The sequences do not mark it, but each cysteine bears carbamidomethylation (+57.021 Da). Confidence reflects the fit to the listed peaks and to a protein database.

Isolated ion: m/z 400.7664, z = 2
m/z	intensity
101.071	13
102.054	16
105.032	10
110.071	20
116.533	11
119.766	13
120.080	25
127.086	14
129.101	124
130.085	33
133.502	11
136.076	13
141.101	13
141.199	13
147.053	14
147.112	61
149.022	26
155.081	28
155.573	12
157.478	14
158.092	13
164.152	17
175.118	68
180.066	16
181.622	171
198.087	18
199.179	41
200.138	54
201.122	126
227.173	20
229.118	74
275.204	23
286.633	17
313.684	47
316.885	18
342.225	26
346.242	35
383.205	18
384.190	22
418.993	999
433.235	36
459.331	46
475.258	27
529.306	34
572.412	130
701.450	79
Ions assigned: immonium E (102.05) | y1-H2O (129.10) | y1-NH3 (130.09) | y1 (147.11) | a2 (201.12) | b2 (229.12) | y2 (275.20) | y6-H2O 2+ (342.23) | y3 (346.24) | y4 (459.33) | y5 (572.41) | y6 (701.45)
Sequence: VELLAKK (near certain, 99%)
Calculated monoisotopic mass: 799.5167 Da | Precursor mass error: +1.9 ppm | Intensity explained: 29% | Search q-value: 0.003 | Protein: Probable ATP-dependent RNA helicase DDX6 (DDX6, P26196) | Location: 347-353 | Precursor neutral mass: 799.518 Da

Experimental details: Derived from Homo sapiens. Experimental condition: strain: HTR-8/SVneo; material: cell lysate; treatment: anti-HA immunoprecipitation; extract: anti-HA immunoprecipitate, in-gel tryptic digest. Digestion enzyme: trypsin. Note that the instrument was Orbitrap Eclipse. Multiply charged fragments may be listed at their singly charged m/z, since the data were charge-deconvoluted.